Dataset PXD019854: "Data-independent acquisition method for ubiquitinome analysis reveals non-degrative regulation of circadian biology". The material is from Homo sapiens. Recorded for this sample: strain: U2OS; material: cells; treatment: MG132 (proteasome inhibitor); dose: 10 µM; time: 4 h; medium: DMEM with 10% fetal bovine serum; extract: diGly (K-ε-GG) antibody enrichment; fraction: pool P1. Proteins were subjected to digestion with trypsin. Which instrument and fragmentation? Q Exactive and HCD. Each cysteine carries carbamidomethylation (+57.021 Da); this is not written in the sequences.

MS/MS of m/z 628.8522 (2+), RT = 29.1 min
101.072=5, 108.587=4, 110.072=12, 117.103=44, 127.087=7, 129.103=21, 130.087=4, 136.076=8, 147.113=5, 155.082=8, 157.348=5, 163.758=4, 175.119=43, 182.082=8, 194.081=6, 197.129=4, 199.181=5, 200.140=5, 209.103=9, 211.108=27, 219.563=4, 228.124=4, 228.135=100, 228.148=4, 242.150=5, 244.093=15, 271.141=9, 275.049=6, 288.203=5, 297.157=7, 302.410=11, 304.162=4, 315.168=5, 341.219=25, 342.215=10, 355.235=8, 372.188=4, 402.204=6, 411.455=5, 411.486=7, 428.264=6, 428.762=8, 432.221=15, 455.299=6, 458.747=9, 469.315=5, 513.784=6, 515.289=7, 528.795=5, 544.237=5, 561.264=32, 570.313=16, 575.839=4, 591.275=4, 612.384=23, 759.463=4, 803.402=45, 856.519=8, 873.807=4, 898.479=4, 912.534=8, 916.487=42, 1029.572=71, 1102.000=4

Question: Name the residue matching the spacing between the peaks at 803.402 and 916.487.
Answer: The residue matching the gap of 113.085 is leucine or isoleucine (L/I), residue mass 113.084.

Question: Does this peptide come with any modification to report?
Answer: Yep: a diglycine remnant of ubiquitin on K5.

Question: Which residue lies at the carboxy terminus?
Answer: That is arginine (R).

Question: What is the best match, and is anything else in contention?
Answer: VQLLK(+114.04)EQER (prob. 99%)

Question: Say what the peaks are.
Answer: 101.07 [imm(Q)], 175.12 [y_1], 200.14 [a_2], 211.11 [b_2-NH3], 228.14 [b_2], 242.15 [internal-QL], 304.16 [y_2], 341.22 [b_3], 355.24 [internal-QLL], 372.19 [internal-K(+114.04)E], 402.20 [y_5^2], 432.22 [y_3], 458.75 [y_6^2], 469.32 [internal-LLK(+114.04)], 515.29 [y_7^2], 544.24 [y_4-NH3], 561.26 [y_4], 570.31 [y_8-H2O^2], 803.40 [y_5], 898.48 [y_6-H2O], 916.49 [y_6], 1029.57 [y_7]

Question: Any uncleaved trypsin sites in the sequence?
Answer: It has none.

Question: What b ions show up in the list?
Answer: b2 and b3.